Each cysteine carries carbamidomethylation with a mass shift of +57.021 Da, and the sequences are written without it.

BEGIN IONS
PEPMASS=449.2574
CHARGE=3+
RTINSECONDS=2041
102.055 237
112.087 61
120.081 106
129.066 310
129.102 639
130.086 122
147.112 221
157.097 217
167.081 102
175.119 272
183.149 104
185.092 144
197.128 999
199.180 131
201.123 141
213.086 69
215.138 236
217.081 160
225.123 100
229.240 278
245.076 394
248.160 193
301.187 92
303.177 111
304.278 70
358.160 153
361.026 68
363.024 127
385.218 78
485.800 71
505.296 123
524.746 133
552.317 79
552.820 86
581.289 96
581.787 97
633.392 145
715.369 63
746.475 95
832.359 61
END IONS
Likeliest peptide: EIDELIKKETK [99%]
Formula: C59H104N14O21
From protein: Ribosome maturation protein SBDS (SBDS, Q9Y3A5)
Location: 219-229
Neutral mass: 1344.750 Da
Annotation: 129.102 -> y_1-H2O, 102.055 -> a_1, 215.138 -> a_2, 147.112 -> y_1, 248.160 -> y_2, 358.160 -> b_3, 633.392 -> y_5, 505.296 -> y_4, 130.086 -> y_1-NH3, 225.123 -> b_2-H2O, 746.475 -> y_6, 552.820 -> y_9++ isotope, 552.317 -> y_9++, 485.800 -> y_8-H2O++

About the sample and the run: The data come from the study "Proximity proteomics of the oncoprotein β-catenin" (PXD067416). Biological source: Homo sapiens. Sample details: strain: HEK293T; material: cells, streptavidin pull-down of biotinylated proteins; treatment: biotin; dose: 500 µM biotin; time: 3 h biotin labelling; medium: DMEM with 10% fetal bovine serum. Protease used: trypsin. The fragmentation method was HCD, and the measurements were made on LTQ Orbitrap Velos.